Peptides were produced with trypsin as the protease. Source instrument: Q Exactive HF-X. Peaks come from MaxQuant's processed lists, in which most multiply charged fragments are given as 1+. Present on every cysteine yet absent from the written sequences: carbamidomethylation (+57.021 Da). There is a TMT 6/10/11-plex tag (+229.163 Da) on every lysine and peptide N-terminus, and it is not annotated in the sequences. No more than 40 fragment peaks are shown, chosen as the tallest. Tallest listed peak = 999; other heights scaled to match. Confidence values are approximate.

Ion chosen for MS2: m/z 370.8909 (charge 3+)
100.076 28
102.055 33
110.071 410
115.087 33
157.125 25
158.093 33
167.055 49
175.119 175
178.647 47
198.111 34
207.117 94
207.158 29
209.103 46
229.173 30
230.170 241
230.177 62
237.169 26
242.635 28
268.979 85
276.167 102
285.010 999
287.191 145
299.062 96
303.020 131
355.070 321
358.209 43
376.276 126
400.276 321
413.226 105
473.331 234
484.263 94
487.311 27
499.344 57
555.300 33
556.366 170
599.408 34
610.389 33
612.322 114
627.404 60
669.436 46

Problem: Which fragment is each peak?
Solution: 175.119 y1, 276.167 y2, 413.226 y3, 207.117 y3(2+), 484.263 y4, 242.635 y4(2+), 555.300 y5, 612.322 y6, 287.191 b1, 400.276 b2, 499.344 b3, 556.366 b4, 627.404 b5, 158.093 y1-17, 198.111 y3-18(2+), 599.408 a5, 209.103 int AH, 110.071 imm(H), 230.170 intact tag

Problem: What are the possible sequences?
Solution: GLVGAAHTR
Est. probability: 0.99

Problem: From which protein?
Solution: Tubby-related protein 3 (TULP3, O75386), residues 292 to 300.